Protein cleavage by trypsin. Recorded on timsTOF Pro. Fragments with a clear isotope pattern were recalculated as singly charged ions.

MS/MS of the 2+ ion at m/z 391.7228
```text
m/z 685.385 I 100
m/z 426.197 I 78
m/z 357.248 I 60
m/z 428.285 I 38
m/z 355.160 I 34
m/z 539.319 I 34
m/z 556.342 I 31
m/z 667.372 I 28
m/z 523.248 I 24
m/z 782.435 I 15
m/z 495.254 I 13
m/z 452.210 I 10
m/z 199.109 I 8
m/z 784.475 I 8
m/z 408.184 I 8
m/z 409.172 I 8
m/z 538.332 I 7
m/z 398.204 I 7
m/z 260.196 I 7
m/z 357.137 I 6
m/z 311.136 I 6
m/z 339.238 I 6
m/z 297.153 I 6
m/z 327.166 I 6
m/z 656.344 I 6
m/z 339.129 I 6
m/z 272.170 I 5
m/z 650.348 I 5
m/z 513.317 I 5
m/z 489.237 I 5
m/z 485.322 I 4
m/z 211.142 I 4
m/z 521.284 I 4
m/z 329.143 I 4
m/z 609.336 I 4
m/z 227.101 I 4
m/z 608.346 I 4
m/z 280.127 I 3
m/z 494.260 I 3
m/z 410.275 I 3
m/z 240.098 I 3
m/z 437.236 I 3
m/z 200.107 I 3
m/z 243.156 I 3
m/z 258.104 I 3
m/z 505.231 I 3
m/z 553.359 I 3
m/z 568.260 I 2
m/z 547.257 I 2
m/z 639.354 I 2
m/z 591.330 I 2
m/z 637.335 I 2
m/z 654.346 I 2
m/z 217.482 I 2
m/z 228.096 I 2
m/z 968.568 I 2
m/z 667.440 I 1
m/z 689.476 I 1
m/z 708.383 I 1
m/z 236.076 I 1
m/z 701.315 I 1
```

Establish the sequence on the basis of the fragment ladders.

With m/z 391.7228 and charge 2+, the precursor has a neutral mass of 781.431 Da.

y ladder (C-terminus first), start = water + proton (19.018):
y2 260.196: +241.178 = a gap that could be K + L/I
y3 357.248: +97.052 = P
y4 428.285: +71.037 = A
y5 556.342: +128.057 = Q
y6 685.385: +129.043 = E
From the last y ion up to MH+: 97.05 = P

b series from the N-terminal end, starting value H+ (1.007):
b2 227.101: +226.094 = a gap that could be E + P
b3 355.160: +128.059 = Q
b4 426.197: +71.037 = A
b5 523.248: +97.051 = P
Beyond the last b ion, up to the whole peptide (MH+, less water): 241.18 = a gap that could be K + L/I

The steps fix PEQAP[241.178 Da], where a mass stands for residues that they leave open.

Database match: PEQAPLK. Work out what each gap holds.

241.178: LK, 241.179 by calculation
Peptide mass: 781.433 Da (calculated).

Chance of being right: 0.99
Peak identities: y6+ 685.39, b4+ 426.20, y3+ 357.25, y4+ 428.29, b3+ 355.16, y5-NH3+ 539.32, y5+ 556.34, y6-H2O+ 667.37, b5+ 523.25, prec+ 782.44, a5+ 495.25, a2+ 199.11, b4-H2O+ 408.18, b4-NH3+ 409.17, a4+ 398.20, y2+ 260.20, int(EQA-H2O) 311.14, y3-H2O+ 339.24, int(QAP) 297.15, a3+ 327.17, int(PL) 211.14, int(EQA) 329.14, b2+ 227.10, y4-H2O+ 410.28